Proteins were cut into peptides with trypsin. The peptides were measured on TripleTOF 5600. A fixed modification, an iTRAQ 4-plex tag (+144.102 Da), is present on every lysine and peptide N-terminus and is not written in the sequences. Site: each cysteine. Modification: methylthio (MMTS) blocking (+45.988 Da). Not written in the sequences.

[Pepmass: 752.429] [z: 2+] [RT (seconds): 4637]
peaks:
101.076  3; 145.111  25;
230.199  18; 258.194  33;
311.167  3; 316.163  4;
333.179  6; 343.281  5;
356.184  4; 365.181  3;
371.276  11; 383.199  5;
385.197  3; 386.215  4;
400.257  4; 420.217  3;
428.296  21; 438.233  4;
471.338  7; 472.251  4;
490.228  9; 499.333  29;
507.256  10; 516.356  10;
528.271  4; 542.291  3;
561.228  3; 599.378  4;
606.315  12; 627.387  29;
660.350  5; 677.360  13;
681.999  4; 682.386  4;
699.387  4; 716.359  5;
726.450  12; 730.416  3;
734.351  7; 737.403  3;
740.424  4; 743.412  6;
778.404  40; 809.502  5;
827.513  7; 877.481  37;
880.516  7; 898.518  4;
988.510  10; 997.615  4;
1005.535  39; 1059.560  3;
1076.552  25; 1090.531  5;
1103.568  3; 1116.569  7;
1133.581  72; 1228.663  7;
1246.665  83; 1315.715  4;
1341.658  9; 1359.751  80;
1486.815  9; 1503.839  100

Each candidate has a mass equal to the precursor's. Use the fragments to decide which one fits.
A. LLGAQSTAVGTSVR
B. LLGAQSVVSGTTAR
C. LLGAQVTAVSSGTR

C, sequence LLGAQVTAVSSGTR.

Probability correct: 99%
Annotated peaks: 420.217: y4; 507.256: y5; 606.315: y6; 677.360: y7; 778.404: y8; 877.481: y9; 1005.535: y10; 1076.552: y11; 1133.581: y12; 1246.665: y13; 258.194: b1; 371.276: b2; 428.296: b3; 499.333: b4; 627.387: b5; 726.450: b6; 827.513: b7; 997.615: b9; 316.163: y3-NH3; 490.228: y5-NH3; 988.510: y10-NH3; 1059.560: y11-NH3; 1116.569: y12-NH3; 1228.663: y13-H2O; 809.502: b7-H2O; 880.516: b8-H2O; 230.199: a1; 343.281: a2; 471.338: a4; 743.412: precursor-H2O(2+)